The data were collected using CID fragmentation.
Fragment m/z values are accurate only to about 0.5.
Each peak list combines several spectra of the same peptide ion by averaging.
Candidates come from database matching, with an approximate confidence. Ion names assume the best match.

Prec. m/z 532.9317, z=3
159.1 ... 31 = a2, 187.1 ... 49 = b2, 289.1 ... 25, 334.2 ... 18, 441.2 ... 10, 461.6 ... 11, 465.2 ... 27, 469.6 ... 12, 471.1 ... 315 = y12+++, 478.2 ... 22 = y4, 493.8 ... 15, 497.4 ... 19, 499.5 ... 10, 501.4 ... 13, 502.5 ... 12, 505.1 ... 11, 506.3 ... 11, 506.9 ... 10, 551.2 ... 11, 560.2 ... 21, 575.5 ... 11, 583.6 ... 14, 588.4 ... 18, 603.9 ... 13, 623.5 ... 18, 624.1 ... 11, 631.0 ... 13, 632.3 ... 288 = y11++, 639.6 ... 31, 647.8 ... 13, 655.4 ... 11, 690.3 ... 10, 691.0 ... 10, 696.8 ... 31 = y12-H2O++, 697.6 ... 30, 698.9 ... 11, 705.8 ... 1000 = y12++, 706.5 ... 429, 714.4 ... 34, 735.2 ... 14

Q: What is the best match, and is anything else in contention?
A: SVFPFHFGSLSSER
How sure: confident

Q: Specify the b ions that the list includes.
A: b2.